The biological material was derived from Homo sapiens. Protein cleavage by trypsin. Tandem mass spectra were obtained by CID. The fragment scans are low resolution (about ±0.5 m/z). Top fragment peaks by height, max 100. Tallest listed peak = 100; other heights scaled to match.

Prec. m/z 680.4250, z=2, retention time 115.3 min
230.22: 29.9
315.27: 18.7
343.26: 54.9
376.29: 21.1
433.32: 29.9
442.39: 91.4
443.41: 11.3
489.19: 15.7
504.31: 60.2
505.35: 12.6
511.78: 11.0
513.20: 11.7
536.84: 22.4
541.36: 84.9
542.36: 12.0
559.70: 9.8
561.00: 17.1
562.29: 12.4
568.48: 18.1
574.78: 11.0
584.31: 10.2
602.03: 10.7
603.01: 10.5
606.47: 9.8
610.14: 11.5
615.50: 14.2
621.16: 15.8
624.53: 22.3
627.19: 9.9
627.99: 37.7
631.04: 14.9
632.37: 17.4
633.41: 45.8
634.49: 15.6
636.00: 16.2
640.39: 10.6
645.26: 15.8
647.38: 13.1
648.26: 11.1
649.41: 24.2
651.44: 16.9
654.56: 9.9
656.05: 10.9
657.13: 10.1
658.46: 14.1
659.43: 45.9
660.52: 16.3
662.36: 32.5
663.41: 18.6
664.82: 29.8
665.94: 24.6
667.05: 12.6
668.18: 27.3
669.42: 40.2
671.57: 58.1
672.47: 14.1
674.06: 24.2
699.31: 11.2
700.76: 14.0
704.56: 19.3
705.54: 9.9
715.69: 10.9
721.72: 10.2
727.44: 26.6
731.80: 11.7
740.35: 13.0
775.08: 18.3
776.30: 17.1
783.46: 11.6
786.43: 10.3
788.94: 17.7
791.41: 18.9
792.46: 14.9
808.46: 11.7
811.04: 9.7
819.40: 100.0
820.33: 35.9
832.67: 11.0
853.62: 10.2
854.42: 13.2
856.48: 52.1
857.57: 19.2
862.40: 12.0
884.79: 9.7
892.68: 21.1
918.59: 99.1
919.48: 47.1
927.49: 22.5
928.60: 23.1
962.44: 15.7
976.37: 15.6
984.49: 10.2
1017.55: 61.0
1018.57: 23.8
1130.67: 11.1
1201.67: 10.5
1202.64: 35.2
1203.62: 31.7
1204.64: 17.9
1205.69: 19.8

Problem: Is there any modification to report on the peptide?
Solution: Yes, a TMT 6/10/11-plex tag on the N-terminus and a TMT 6/10/11-plex tag on K8.

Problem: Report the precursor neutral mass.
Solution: That works out to 1358.835 Da: (m/z − 1.00728) × 2.

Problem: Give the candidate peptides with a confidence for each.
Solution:
1. (+229.16)-LVVWEAGK(+229.16) - 99%

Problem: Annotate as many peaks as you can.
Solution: y1 (376.29), y2 (433.32), y3 (504.31), y4 (633.41), y5 (819.40), y6 (918.59), y7 (1017.55), b1 (343.26), b2 (442.39), b3 (541.36), b4 (727.44), b5 (856.48), b6 (927.49), b7 (984.49), a1 (315.27), prec-H2O²⁺ (671.57), b2 isotope (443.41), y3 isotope (505.35), b3 isotope (542.36), y4 isotope (634.49), y5 isotope (820.33), b5 isotope (857.57), y6 isotope (919.48), y7 isotope (1018.57)